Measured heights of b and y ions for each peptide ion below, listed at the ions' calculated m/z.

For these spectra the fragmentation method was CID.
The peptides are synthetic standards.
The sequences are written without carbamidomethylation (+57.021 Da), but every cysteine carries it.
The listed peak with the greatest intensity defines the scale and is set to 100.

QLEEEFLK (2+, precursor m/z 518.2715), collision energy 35
    147.113/13 y(1)
    242.150/8 b(2)
    260.197/23 y(2)
    333.179/3 y(5) 2+
    371.193/6 b(3)
    397.700/3 y(6) 2+
    407.265/37 y(3)
    454.242/9 y(7) 2+
    500.235/100 b(4)
    536.308/2 y(4)
    629.278/13 b(5)
    665.350/2 y(5)
    776.346/29 b(6)
    794.393/3 y(6)
    889.430/30 b(7)
    907.477/8 y(7)

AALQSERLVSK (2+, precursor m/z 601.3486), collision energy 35
    234.145/38 y(2)
    256.166/7 b(3)
    333.213/8 y(3)
    378.704/6 b(7) 2+
    384.224/3 b(4)
    409.740/1 y(7) 2+
    435.246/5 b(8) 2+
    446.297/7 y(4)
    471.256/6 b(5)
    473.769/33 y(8) 2+
    484.780/2 b(9) 2+
    528.296/3 b(10) 2+
    530.311/78 y(9) 2+
    565.830/22 y(10) 2+
    731.441/14 y(6)
    756.400/14 b(7)
    818.473/56 y(7)
    869.484/25 b(8)
    946.532/23 y(8)
    968.552/100 b(9)
    1055.584/27 b(10)
    1059.616/5 y(9)

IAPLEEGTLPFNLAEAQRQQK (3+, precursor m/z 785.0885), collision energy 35
    524.308/17 b(5)
    653.350/33 b(6)
    715.381/67 y(12) 2+
    771.923/17 y(13) 2+
    822.447/33 y(14) 2+
    850.958/100 y(15) 2+
    915.479/67 y(16) 2+
    924.504/17 b(9)
    980.000/67 y(17) 2+
    1085.069/83 y(19) 2+

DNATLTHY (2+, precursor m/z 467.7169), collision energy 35
    182.081/15 y(1)
    230.077/62 b(2)
    301.114/38 b(3)
    319.140/15 y(2)
    353.182/2 y(6) 2+
    377.180/5 b(7) 2+
    402.162/27 b(4)
    410.203/2 y(7) 2+
    420.188/58 y(3)
    515.246/12 b(5)
    533.272/100 y(4)
    616.294/8 b(6)
    634.320/98 y(5)
    705.357/70 y(6)
    753.353/20 b(7)

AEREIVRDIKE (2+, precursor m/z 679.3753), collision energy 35
    276.155/2 y(2)
    357.188/2 b(3)
    389.239/2 y(3)
    427.746/3 b(7) 2+
    436.764/4 y(7) 2+
    485.259/33 b(8) 2+
    486.231/15 b(4)
    504.266/1 y(4)
    541.801/3 b(9) 2+
    579.336/20 y(9) 2+
    599.315/2 b(5)
    605.849/100 b(10) 2+
    643.857/1 y(10) 2+
    660.367/2 y(5)
    698.383/2 b(6)
    759.436/2 y(6)
    854.484/3 b(7)
    872.520/4 y(7)
    969.511/2 b(8)
    1001.563/4 y(8)

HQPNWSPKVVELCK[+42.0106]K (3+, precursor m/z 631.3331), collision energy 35
    266.125/9 b(2)
    317.218/1 y(2)
    477.220/3 b(4)
    523.307/1 y(8) 2+
    537.778/4 b(9) 2+
    571.834/8 y(9) 2+
    587.312/2 b(10) 2+
    590.333/5 y(4)
    615.350/2 y(10) 2+
    663.300/2 b(5)
    708.375/2 b(12) 2+
    719.376/5 y(5)
    750.332/5 b(6)
    765.411/1 y(12) 2+
    813.937/100 y(13) 2+
    818.444/8 y(6)
    877.967/7 y(14) 2+
    917.512/5 y(7)
    975.480/1 b(8)
    1142.660/2 y(9)

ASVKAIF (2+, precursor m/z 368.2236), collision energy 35
    159.076/16 b(2)
    166.086/54 y(1)
    239.655/6 y(4) 2+
    258.145/1 b(3)
    279.170/2 y(2)
    289.189/2 y(5) 2+
    332.705/3 y(6) 2+
    350.207/4 y(3)
    386.240/2 b(4)
    457.277/3 b(5)
    478.302/14 y(4)
    570.361/100 b(6)
    577.371/49 y(5)
    664.403/5 y(6)